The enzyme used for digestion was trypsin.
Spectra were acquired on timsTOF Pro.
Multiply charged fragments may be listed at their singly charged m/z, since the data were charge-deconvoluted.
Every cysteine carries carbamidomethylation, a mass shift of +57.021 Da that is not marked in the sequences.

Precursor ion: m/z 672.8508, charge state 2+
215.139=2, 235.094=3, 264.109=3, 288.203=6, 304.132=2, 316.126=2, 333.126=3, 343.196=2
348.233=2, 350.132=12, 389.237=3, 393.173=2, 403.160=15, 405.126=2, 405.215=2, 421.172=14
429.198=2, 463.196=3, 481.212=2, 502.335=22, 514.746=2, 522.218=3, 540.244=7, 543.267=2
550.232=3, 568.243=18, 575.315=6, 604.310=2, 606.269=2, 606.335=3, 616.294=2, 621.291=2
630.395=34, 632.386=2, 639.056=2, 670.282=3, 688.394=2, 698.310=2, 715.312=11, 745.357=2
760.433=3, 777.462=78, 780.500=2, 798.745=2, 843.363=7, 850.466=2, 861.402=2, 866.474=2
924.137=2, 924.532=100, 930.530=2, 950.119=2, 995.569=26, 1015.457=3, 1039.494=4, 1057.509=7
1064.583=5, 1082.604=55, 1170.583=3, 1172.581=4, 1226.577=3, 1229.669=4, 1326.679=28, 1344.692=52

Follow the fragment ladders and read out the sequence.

Precursor: m/z 672.8508; charge: 2+; neutral mass: 1343.687 Da.

Here is the y series, read from the C-terminus and starting from water plus a proton (19.018):
y2 288.203: +269.185 = a gap, perhaps L/I + R
y 502.335: +214.132 = a gap, perhaps L/I + T
y 630.395: +128.060 = Q
y 777.462: +147.067 = F
y 924.532: +147.070 = F
y 995.569: +71.037 = A
y 1082.604: +87.035 = S
y 1229.669: +147.065 = F
Delta mass, final y ion to intact peptide (MH+): 115.03 = D

b series from the N-terminal end, starting value H+ (1.007):
b 350.132: +349.125 = a gap, perhaps W + Y
b 421.172: +71.040 = A
b 568.243: +147.071 = F
b 715.312: +147.069 = F
b 843.363: +128.051 = Q
b 1057.509: +214.146 = a gap, perhaps L/I + T
b 1170.583: +113.074 = L/I
End of the b ladder to MH+ - H2O: 156.10 = R

The steps fix DFSAFFQ[214.146 Da]LR, where a mass stands for residues that they leave open. Each L may be isoleucine.

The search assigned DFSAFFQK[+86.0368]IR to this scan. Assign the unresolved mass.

K[+86.0368] accounts for the 214.146 gap (calc. 214.132).
The whole peptide comes to 1343.687 Da, against 1343.687 measured.

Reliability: fairly confident, 90%
Explained peaks:
m/z 288.203: y2
m/z 343.196: internal QK[+86.0368]
m/z 350.132: b3
m/z 389.237: y5++
m/z 403.160: b4-H2O
m/z 421.172: b4
m/z 502.335: y3
m/z 540.244: a5
m/z 550.232: b5-H2O
m/z 568.243: b5
m/z 606.335: y9-H2O++
m/z 630.395: y4
m/z 715.312: b6
m/z 760.433: y5-NH3
m/z 777.462: y5
m/z 843.363: b7
m/z 924.532: y6
m/z 995.569: y7
m/z 1039.494: b8-H2O
m/z 1057.509: b8
m/z 1064.583: y8-H2O
m/z 1082.604: y8
m/z 1170.583: b9
m/z 1229.669: y9
m/z 1344.692: precursor